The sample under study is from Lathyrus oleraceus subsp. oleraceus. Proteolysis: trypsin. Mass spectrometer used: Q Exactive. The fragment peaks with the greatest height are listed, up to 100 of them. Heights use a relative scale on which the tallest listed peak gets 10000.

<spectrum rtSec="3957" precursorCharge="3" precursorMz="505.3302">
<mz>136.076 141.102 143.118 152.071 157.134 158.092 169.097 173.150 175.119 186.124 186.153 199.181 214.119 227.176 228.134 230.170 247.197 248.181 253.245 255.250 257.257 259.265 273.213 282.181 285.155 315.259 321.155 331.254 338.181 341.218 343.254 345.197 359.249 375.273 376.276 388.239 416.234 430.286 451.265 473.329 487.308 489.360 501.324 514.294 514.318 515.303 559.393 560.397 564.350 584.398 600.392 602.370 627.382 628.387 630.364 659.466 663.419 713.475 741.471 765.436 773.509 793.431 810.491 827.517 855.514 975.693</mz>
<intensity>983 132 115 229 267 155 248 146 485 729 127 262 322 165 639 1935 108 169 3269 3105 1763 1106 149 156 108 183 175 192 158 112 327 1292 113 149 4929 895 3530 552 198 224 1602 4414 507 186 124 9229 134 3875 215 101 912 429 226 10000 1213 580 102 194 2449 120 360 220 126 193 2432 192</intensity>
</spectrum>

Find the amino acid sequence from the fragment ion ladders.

For precursor m/z 505.3302 and charge 3+: neutral mass 1512.969 Da.

y ladder (C-terminus first), start = water + proton (19.018):
y1 376.276: +357.258 = K(+229.16)
y2 489.360: +113.084 = L/I
y3 560.397: +71.037 = A
y4 659.466: +99.069 = V
y5 773.509: +114.043 = N
Final y -> MH+: 740.47 = unidentified residues

b fragments, read from the N-terminus, starting with one proton (1.007):
b1 345.197: +344.190 = D with the terminal +229.16
b2 416.234: +71.037 = A
b3 515.303: +99.069 = V
b4 628.387: +113.084 = L/I
b5 741.471: +113.084 = L/I
b6 855.514: +114.043 = N

The peptide in the match is [TMT6plex]-DAVLINVAIK[TMT6plex], at 1512.965 Da by calculation. Telling L from I takes more than these masses.

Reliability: 99%
Peak identities: 376.276 = y1, 489.360 = y2, 560.397 = y3, 659.466 = y4, 773.509 = y5, 345.197 = b1, 416.234 = b2, 515.303 = b3, 628.387 = b4, 741.471 = b5, 855.514 = b6, 359.249 = y1-17, 388.239 = a2, 487.308 = a3, 600.392 = a4, 713.475 = a5, 827.517 = a6, 186.124 = internal NV-28, 199.181 = internal LI-28, 214.119 = internal NV, 227.176 = internal LI, 228.134 = internal IN, 285.155 = internal NVA, 341.218 = internal LIN, 230.170 = intact tag